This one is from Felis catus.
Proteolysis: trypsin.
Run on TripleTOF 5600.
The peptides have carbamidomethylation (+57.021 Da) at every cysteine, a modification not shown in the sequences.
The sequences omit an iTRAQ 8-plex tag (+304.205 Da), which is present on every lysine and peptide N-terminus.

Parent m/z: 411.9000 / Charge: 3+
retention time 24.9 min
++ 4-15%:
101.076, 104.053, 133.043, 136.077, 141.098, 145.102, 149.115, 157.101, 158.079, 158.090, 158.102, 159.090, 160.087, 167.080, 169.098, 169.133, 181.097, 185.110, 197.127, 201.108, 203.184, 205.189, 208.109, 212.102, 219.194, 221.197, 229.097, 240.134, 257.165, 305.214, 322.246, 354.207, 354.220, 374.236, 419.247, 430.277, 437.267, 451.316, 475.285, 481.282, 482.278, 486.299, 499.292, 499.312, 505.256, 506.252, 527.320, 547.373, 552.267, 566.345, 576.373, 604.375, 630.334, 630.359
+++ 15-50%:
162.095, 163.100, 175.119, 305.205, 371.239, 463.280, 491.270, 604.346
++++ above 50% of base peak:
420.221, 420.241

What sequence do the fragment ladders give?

Taking the precursor at m/z 411.9000 with its charge of 3+, we get a neutral mass of 1232.678 Da.

Reading the y ions from the C-terminus, with water plus a proton (19.018) as the start:
y1 175.119: +156.101 = R
y3 371.239: +196.120 = a mass that would fit P + V
y4 499.292: +128.053 = Q
y5 630.334: +131.042 = M
Remaining mass between the last y ion and MH+: 603.35 = a mass that would fit L/I + W, after taking off the terminal +304.21

b series (read from the N-terminus; start 1.007, a proton):
b1 420.241: +419.234 = D with the terminal +304.21
b2 491.270: +71.029 = A
b3 604.346: +113.076 = L/I

What the steps support is DALMQ[gap 196.120]R; they leave the rest open. Each L may be isoleucine.

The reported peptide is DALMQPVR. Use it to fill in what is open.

The gap of 196.120 is PV, calculated 196.121.
Whole peptide: calculated 1232.685 Da, measured 1232.678.

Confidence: 99%
Annotation: 175.12 is y1 | 371.24 is y3 | 499.29 is y4 | 630.33 is y5 | 420.24 is b1 | 491.27 is b2 | 604.35 is b3 | 158.09 is y1-NH3 | 257.17 is y2-NH3 | 354.21 is y3-NH3 | 481.28 is y4-H2O | 482.28 is y4-NH3 | 463.28 is a2 | 576.37 is a3 | 169.13 is internal PV-CO | 197.13 is internal PV | 104.05 is immonium M